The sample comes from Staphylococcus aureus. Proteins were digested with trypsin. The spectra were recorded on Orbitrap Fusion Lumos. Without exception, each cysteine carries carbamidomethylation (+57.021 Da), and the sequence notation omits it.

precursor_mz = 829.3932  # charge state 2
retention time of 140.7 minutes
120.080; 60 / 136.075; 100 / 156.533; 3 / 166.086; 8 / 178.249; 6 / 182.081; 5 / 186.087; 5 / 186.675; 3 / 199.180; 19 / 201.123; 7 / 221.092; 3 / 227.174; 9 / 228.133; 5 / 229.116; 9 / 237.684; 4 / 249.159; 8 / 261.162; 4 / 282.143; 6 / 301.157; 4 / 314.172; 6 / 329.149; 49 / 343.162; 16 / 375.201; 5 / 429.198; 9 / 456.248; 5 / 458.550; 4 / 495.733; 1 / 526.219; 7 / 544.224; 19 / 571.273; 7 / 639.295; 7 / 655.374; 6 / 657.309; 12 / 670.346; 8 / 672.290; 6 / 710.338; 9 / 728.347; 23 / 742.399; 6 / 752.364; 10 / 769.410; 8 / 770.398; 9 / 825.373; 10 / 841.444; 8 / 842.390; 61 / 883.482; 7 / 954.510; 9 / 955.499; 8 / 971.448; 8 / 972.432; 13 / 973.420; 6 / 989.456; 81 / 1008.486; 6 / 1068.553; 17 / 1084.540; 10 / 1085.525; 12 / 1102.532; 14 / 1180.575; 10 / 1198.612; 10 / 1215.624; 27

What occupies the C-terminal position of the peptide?
That is tyrosine (Y).

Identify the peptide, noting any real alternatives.
DLNIDVVLECTGFY (firm)

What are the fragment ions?
120.080 F immonium | 136.075 Y immonium | 182.081 y1 | 201.123 a2 | 229.116 b2 | 314.172 int(DVV) | 329.149 y2 | 343.162 b3 | 456.248 b4 | 571.273 b5 | 670.346 b6 | 769.410 b7

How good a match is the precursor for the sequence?
Since the calculated m/z is 829.3925, the error works out to +0.8 ppm.

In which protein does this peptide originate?
Glyceraldehyde-3-phosphate dehydrogenase (gapA, P0A038), residues 87 to 100 (other genes whose proteins hold it: 10).

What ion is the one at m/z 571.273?
The peak at m/z 571.273 comes from b5, that is, the first 5 residues (DLNID), charge 1+.

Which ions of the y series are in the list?
y1 and y2.